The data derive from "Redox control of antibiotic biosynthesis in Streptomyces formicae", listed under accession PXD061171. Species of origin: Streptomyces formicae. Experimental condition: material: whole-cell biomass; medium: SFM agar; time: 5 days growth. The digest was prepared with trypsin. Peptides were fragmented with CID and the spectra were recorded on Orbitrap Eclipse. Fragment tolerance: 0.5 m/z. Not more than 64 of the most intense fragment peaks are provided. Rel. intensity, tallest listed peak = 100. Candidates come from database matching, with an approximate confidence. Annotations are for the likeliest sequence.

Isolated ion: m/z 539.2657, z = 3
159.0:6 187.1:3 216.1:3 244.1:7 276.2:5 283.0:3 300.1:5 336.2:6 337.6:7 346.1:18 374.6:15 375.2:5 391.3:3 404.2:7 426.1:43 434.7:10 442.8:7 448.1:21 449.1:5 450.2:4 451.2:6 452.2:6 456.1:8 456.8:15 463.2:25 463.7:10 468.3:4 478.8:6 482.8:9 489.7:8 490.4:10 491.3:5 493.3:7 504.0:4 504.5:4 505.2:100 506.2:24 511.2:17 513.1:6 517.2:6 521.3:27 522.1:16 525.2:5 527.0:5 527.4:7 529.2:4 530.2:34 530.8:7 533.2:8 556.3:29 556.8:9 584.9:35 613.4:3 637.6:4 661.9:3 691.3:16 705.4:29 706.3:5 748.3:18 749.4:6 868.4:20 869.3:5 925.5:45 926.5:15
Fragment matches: y2 276.2; y6²⁺ 346.1; y7²⁺ 374.6; y3 391.3; b1 404.2; b4²⁺ 434.7; y4 448.1; y4 M+1 449.1; y8²⁺ 456.1; b5²⁺ 463.2; y5 505.2; y5 M+1 506.2; b6²⁺ 556.3; b7²⁺ 584.9; b8²⁺ 613.4; y6 691.3; b3 705.4; b3 M+1 706.3; y7 748.3; y7 M+1 749.4; b4 868.4; b4 M+1 869.3; b5 925.5; b5 M+1 926.5
Match: (tmtpro)-VWDYGWGGDTR 0.99
Chemical formula: C68[13C]7H103N17[15N]2O21
Precursor mass error: +0.1 ppm
Share of listed intensity explained: 57%
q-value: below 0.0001